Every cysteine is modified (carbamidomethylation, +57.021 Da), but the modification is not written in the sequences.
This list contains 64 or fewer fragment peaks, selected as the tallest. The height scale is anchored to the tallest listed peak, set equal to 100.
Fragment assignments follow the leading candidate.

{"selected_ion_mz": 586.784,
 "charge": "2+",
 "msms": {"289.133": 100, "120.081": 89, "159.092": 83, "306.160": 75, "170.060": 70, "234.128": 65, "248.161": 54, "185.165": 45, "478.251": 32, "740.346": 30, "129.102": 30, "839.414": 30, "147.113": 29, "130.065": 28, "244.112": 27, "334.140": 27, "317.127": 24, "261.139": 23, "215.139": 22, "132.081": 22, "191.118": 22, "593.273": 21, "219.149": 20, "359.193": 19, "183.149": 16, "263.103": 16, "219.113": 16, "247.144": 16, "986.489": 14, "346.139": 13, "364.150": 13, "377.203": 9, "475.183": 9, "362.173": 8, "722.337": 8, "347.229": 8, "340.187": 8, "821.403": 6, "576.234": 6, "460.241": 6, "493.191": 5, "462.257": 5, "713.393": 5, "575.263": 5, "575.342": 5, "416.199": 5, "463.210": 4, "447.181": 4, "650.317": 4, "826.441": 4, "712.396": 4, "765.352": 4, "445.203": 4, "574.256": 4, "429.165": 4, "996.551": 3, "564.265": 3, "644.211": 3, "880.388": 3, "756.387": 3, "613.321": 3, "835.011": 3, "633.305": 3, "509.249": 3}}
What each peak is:
y1+ +K	147.113
y2+ +T	248.161
y3+ +E	377.203
y4+ +T	478.251
y5+ +D	593.273
y6+ +F	740.346
y7+ +V	839.414
y8+ +F	986.489
y1-H2O+	129.102
y3-H2O+	359.193
y4-H2O+	460.241
y5-H2O+	575.263
y6-H2O+	722.337
y7-H2O+	821.403
a2+	306.160
internal-FV-CO	219.149
internal-FV	247.144
internal-FD	263.103
internal-FDT-H2O	346.139
internal-VFD	362.173
internal-FDT	364.150
internal-FDTE	493.191
immonium F	120.081
immonium W	159.092
Sequence: WFVFDTETK
ID confidence: firm, 99%
Mods: none | Chemical formula: C57H77N11O16 | Bonds covered: 8 of 8 | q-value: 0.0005 | From protein: Echinoderm microtubule-associated protein-like 1 (Eml1, Q05BC3) | Position in protein: 607-615 | Species: Mus musculus

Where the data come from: Taxon: Mus musculus. The sample: material: small intestine-derived extracellular vesicles; treatment: high-fat diet; extract: ultracentrifugation and sucrose cushion EV pellet. Digest: trypsin. Acquired on Q Exactive HF.